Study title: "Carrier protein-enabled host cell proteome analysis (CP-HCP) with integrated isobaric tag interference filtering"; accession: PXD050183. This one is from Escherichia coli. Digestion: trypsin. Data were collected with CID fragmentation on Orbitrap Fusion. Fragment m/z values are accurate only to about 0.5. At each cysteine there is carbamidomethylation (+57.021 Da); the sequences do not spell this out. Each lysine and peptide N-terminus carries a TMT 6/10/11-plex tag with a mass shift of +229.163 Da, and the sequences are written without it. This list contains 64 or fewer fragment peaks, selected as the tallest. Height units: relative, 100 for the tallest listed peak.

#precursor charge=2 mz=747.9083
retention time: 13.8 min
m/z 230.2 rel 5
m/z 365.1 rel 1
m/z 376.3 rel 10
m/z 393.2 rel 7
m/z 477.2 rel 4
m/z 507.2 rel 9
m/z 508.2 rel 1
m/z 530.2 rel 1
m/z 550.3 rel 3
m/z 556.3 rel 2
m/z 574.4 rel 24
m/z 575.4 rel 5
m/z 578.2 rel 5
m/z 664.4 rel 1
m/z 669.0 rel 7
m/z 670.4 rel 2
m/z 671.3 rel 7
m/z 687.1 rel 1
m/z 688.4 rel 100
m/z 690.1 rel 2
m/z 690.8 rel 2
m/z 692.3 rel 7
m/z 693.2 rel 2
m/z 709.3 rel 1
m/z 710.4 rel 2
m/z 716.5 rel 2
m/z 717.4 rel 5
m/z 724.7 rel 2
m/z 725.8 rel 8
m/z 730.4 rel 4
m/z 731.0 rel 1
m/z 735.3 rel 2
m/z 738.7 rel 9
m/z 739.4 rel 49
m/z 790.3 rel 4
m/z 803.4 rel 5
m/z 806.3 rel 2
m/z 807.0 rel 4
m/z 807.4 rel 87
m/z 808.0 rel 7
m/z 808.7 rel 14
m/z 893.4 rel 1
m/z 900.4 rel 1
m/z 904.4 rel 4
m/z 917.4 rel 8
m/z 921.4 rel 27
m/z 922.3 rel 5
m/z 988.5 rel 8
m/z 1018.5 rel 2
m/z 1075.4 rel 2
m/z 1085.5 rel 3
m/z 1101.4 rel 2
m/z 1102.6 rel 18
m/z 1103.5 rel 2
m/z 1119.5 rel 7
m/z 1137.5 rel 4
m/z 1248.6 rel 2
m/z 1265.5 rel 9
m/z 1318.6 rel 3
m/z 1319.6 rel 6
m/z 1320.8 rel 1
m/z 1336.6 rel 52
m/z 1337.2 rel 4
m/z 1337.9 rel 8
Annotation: 376.3 = y1, 393.2 = b1, 477.2 = y2, 507.2 = b2, 508.2 = b2 M+1, 550.3 = a3, 574.4 = y3, 575.4 = y3 M+1, 578.2 = b3, 670.4 = y4-H2O, 671.3 = y4-NH3, 688.4 = y4, 692.3 = b4, 693.2 = b4 M+1, 739.4 = parent-H2O^2, 790.3 = b5-NH3, 803.4 = y5, 807.4 = b5, 904.4 = b6-NH3, 917.4 = y6, 921.4 = b6, 922.3 = b6 M+1, 988.5 = y7, 1085.5 = y8-NH3, 1102.6 = y8, 1103.5 = y8 M+1, 1119.5 = b8
Proposed peptides:
1. YNANDNPTK (99%)
Elemental formula: C59[13C]8H105N15[15N]2O21; Calculated monoisotopic mass: 1493.7880 Da; Error: +9.4 ppm; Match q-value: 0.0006; Measured neutral mass: 1493.802 Da; Order not fixed by the main ion series: none